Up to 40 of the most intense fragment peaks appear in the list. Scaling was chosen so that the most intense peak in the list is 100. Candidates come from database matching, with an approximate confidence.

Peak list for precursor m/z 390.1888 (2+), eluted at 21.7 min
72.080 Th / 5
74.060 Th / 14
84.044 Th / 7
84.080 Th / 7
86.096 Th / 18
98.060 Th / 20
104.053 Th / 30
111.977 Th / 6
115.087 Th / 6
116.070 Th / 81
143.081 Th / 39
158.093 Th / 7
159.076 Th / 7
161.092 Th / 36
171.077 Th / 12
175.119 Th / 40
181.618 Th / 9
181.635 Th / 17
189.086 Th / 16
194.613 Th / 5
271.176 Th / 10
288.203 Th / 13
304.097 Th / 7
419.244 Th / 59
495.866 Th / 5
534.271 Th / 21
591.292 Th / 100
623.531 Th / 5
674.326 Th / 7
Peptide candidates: {"STGDMLR": "99%"}
Precursor mass error: -1.7 ppm | Cleavages seen: 5 of 6 | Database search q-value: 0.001
Annotated peaks:
72.080 Th / 5 ?
74.060 Th / 14 Imm-T
84.044 Th / 7 ?
84.080 Th / 7 ?
86.096 Th / 18 Imm-L/I
98.060 Th / 20 ?
104.053 Th / 30 Imm-M
111.977 Th / 6 ?
115.087 Th / 6 ?
116.070 Th / 81 ?
143.081 Th / 39 ?
158.093 Th / 7 y1-NH3
159.076 Th / 7 int(TG)
161.092 Th / 36 a2
171.077 Th / 12 b2-H2O
175.119 Th / 40 y1
181.618 Th / 9 ?
181.635 Th / 17 ?
189.086 Th / 16 b2
194.613 Th / 5 ?
271.176 Th / 10 y2-NH3
288.203 Th / 13 y2
304.097 Th / 7 int(GDM)
419.244 Th / 59 y3
495.866 Th / 5 ?
534.271 Th / 21 y4
591.292 Th / 100 y5
623.531 Th / 5 ?
674.326 Th / 7 y6-H2O

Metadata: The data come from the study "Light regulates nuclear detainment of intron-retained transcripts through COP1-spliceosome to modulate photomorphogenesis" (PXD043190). Species: Arabidopsis thaliana. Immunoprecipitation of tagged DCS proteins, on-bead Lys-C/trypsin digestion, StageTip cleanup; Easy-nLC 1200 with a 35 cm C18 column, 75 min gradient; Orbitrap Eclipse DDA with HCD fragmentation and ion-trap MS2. Recorded for this sample: genotype: DCS2 overexpression (YFP tag); treatment: immunoprecipitation bait DCS2 (YFP tag). The peptides result from digestion with trypsin. The experiment used HCD for fragmentation.